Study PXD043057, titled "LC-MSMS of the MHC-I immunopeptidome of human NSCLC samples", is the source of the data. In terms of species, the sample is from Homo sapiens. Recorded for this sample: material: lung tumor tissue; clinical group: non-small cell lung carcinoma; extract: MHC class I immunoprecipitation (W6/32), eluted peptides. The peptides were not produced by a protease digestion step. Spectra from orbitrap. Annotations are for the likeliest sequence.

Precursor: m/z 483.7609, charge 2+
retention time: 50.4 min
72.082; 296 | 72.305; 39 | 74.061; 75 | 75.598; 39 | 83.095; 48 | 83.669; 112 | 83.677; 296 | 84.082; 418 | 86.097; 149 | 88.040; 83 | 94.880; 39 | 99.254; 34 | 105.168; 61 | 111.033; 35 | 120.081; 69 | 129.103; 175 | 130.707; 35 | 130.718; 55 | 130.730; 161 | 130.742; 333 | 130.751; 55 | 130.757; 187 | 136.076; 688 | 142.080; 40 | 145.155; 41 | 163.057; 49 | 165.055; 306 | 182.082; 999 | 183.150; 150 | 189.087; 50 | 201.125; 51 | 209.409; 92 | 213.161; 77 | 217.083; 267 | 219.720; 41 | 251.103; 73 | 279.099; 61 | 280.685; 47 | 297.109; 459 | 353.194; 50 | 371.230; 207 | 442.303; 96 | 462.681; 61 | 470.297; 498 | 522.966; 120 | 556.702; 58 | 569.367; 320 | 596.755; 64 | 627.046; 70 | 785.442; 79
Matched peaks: 72.08 -> Imm-V, 74.06 -> Imm-T, 84.08 -> Imm-K-NH3, 86.10 -> Imm-L/I, 88.04 -> Imm-D, 136.08 -> Imm-Y, 182.08 -> y1, 189.09 -> TD-CO internal, 201.13 -> VT internal, 213.16 -> IV internal, 217.08 -> TD internal, 279.10 -> y2-H2O, 297.11 -> y2, 371.23 -> b3, 442.30 -> a4, 470.30 -> b4, 569.37 -> b5, 785.44 -> b7
Proposed sequence: KEIVVTDY
P(correct): 99%
Formula: C44H71N9O15; Monoisotopic mass: 965.5070 Da; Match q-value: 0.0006; Protein match: Nicotinamide N-methyltransferase (NNMT, P40261); Location: 79-86; Residues the ladder does not order: K1-I3